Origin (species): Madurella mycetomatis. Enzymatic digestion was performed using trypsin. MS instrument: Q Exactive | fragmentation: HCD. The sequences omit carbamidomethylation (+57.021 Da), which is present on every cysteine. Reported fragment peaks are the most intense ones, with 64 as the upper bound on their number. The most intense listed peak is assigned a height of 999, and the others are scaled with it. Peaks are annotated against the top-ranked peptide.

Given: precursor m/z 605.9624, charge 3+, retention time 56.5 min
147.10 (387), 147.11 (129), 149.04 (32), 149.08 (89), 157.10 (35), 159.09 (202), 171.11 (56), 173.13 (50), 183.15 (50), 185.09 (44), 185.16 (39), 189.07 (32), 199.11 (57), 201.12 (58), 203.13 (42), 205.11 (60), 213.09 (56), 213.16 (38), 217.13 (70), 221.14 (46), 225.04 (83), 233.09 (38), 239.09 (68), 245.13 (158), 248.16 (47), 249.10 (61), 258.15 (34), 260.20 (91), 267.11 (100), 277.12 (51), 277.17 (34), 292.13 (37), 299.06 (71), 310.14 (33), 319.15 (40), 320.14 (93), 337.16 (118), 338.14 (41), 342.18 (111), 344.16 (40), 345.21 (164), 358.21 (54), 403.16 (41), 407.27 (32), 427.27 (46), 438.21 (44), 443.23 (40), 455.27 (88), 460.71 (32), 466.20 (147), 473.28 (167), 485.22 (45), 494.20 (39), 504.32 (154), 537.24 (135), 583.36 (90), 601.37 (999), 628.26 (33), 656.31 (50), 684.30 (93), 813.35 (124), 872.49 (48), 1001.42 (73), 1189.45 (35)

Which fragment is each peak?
{"147.11": "y1", "260.20": "y2", "407.27": "y3", "504.32": "y4", "601.37": "y5", "872.49": "y8", "337.16": "b3", "466.20": "b4", "537.24": "b5", "684.30": "b6", "813.35": "b7", "1001.42": "b9", "319.15": "b3-H2O", "320.14": "b3-NH3", "438.21": "a4", "656.31": "a6", "310.14": "DPP internal", "338.14": "HEA internal", "342.18": "PPF internal", "358.21": "PFL internal", "403.16": "MGVD internal", "455.27": "PPFL internal", "485.22": "HEAF internal"}

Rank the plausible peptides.
  AQHEAFEMGVDPPFLK	99%

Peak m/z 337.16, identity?
You are looking at b3 at m/z 337.16, which corresponds to the first 3 residues (AQH), charge 1+.

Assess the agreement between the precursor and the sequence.
The theoretical m/z is 605.9627, which gives an error of -0.4 ppm.

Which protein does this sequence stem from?
Phosphoketolase (MMYC01_203840, A0A175WAV5), residues 785 to 800.

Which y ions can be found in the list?
y1, y2, y3, y4, y5 and y8.